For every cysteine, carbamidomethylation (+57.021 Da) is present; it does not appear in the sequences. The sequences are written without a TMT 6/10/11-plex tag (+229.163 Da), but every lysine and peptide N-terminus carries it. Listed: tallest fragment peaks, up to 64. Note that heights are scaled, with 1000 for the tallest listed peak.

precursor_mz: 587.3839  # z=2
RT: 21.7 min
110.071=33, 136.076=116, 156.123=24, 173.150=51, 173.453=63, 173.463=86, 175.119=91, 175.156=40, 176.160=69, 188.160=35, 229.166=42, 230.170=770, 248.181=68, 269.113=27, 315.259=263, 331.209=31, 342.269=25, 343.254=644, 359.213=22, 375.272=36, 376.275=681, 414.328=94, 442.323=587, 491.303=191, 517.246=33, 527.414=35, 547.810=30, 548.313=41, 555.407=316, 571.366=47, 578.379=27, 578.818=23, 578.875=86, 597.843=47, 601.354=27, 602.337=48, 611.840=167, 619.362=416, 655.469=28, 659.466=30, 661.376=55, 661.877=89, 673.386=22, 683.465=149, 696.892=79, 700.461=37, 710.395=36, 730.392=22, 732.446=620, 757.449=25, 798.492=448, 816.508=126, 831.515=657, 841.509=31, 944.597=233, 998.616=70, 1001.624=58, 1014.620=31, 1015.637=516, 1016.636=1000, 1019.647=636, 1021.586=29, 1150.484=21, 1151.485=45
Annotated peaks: 230.170 [intact tag], 315.259 [a1], 331.209 [y4²⁺], 343.254 [b1], 376.275 [y1], 414.328 [a2], 442.323 [b2], 491.303 [y2], 578.379 [parent-H2O²⁺], 578.875 [parent-NH3²⁺], 655.469 [a5], 683.465 [b5], 732.446 [y5], 798.492 [b6], 831.515 [y6]
Top hit: LVALGDK
Confidence in the match: fairly high
Molecular formula: C48[13C]8H98N10[15N]2O14; Mass error: -0.2 ppm; Share of listed intensity explained: 50%; Cleavages seen: 5 of 6; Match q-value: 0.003; From protein: Putative malate dehydrogenase 1B (MDH1B, Q5I0G3); Residues: 455-461; Measured neutral mass: 1172.753 Da

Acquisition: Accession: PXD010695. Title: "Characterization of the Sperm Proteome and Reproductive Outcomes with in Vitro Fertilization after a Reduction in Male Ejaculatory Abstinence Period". The sample is from Homo sapiens. Sample conditions: material: sperm from semen; clinical group: normal. Digestion was done with trypsin. The measurements used Orbitrap Fusion as the mass spectrometer and HCD for fragmentation.